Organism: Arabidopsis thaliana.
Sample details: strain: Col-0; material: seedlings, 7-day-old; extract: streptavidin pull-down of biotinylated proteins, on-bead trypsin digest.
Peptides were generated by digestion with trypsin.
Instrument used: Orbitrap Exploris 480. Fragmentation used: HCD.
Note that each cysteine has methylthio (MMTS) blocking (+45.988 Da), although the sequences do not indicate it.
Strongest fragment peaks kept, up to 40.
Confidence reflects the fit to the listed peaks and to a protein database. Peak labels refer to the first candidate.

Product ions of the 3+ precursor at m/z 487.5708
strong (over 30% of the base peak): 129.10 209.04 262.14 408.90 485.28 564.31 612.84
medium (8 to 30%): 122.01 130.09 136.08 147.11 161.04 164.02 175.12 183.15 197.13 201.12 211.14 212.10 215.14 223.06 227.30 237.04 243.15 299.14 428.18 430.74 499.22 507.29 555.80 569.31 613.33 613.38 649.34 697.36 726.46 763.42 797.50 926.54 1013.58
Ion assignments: 175.12: y1 | 485.28: y4 | 243.15: y4^2 | 613.38: y5 | 726.46: y6 | 797.50: y7 | 926.54: y8 | 1013.58: y9 | 507.29: y9^2 | 564.31: y10^2 | 612.84: y11^2 | 408.90: y11^3 | 237.04: b2 | 555.80: y10-NH3^2 | 122.01: a1 | 209.04: a2 | 197.13: internal PV | 212.10: internal PN | 299.14: internal SPN | 428.18: internal PNSE | 499.22: internal PNSEA
Ranking:
1. CSPNSEALKPVNR: very strong, 99%
Chemical formula: C59H101N19O20S2 | Observed mass: 1459.691 Da